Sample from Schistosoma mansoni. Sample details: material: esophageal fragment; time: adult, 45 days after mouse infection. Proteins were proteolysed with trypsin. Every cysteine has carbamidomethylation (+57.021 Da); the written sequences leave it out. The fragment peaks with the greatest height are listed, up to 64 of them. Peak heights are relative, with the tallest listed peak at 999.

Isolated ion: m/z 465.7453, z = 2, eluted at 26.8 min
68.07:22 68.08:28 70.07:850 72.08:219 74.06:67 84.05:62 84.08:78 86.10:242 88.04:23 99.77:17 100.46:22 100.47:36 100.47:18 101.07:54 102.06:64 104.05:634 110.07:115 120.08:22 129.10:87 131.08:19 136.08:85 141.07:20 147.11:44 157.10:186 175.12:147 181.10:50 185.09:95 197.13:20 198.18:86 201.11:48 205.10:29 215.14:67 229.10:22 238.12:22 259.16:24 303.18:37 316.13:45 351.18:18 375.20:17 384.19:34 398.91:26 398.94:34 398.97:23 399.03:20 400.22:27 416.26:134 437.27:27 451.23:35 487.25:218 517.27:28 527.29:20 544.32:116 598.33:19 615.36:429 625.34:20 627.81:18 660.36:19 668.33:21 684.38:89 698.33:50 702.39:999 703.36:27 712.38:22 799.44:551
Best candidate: MPSAQLQR
Posterior probability: 0.99
Modified residues: none
Elemental formula: C38H67N13O12S
Precursor error: +0.8 ppm
Share of listed intensity explained: 72%
Cleavages seen: 7 of 7
Order taken from the database: none
Fragment annotation: 70.07 [imm. P] | 84.05 [imm. Q-NH3] | 86.10 [imm. L/I] | 101.07 [imm. Q] | 104.05 [imm. M] | 157.10 [PS-CO internal] | 175.12 [y1] | 185.09 [PS internal] | 201.11 [a2] | 229.10 [b2] | 303.18 [y2] | 316.13 [b3] | 384.19 [PSAQ internal] | 400.22 [y7²⁺] | 416.26 [y3] | 527.29 [y4-NH3] | 544.32 [y4] | 598.33 [y5-NH3] | 615.36 [y5] | 684.38 [y6-H2O] | 702.39 [y6] | 799.44 [y7]